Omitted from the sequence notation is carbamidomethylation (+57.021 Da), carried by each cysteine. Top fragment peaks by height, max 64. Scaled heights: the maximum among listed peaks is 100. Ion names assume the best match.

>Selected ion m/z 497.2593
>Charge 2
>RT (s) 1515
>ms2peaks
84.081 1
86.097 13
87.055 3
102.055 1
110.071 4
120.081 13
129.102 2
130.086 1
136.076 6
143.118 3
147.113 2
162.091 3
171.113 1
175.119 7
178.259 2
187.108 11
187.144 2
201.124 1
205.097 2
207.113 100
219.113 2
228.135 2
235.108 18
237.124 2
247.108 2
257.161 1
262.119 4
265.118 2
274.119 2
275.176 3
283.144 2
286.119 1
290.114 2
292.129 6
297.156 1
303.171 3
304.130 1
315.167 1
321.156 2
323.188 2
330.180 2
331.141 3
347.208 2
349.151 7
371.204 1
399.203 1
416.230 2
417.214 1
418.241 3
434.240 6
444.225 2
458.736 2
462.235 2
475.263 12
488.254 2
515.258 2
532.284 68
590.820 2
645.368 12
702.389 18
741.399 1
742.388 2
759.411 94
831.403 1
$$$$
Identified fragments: Imm-L/I = 86.097, Imm-F = 120.081, int GL-CO = 143.118, int GL = 171.113, y1 = 175.119, int SV = 187.108, int FG = 205.097, a2 = 207.113, int GGL = 228.135, b2 = 235.108, y2-NH3 = 257.161, int FGG = 262.119, b3-H2O = 274.119, b3 = 292.129, a4 = 321.156, y7^2 = 323.188, b4-H2O = 331.141, b4 = 349.151, y9-H2O^2 = 371.204, y4 = 418.241, a5 = 434.240, b5-H2O = 444.225, b5 = 462.235, y5 = 475.263, p-H2O^2 = 488.254, y6-NH3 = 515.258, y6 = 532.284, y7 = 645.368, y8 = 702.389, y9-H2O = 741.399, y9-NH3 = 742.388, y9 = 759.411
Peptide candidates:
1) SFGGLGGGSVR (99%)
Modifications: none
Calculated mass: 992.5039 Da
Explained intensity: 87%
Cleavages seen: 7 of 10
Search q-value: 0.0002
Organism: Homo sapiens
Precursor neutral mass: 992.504 Da
Cleavage: one end was not made by the enzyme

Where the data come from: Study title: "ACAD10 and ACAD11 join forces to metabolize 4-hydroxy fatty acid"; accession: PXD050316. The sample was prepared from Homo sapiens. The sample: material: cell lysate affinity pull-down; extract: anti-HA pull-down. Digestion protease: trypsin. Measured on Orbitrap Fusion Lumos (HCD).